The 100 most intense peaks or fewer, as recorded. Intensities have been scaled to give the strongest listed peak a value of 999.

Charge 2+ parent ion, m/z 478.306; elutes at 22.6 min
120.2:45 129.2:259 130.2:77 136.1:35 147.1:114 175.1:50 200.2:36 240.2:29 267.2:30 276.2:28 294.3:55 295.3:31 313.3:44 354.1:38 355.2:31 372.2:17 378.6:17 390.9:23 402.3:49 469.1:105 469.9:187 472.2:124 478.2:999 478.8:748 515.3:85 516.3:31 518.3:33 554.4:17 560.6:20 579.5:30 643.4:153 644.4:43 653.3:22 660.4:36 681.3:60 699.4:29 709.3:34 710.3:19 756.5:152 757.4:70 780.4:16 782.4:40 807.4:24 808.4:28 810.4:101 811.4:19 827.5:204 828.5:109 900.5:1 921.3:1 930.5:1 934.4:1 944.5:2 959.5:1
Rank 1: KAIQIINR - 99%
Modifications: none
Calculated mass: 954.5974 Da
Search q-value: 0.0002
From protein: Serine/threonine-protein kinase mTOR (Mtor, Q9JLN9)
Protein positions: 2496-2503
Protein's organism: Mus musculus
Peak identities:
* 175.1 = y1
* 200.2 = b2
* 313.3 = b3
* 378.6 = y6²⁺
* 402.3 = y3
* 469.1 = p-H2O²⁺
* 515.3 = y4
* 516.3 = y4 M+1
* 554.4 = b5
* 643.4 = y5
* 644.4 = y5 M+1
* 756.5 = y6
* 757.4 = y6 M+1
* 827.5 = y7
* 828.5 = y7 M+1

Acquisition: Sample from Mus musculus. Experimental condition: strain: Swiss; material: brain synaptic membrane fraction; time: postnatal day 15. For digestion, trypsin was used. Recorded with HCD fragmentation (instrument: Orbitrap Fusion). Expect fragment mass errors of up to 0.5 m/z.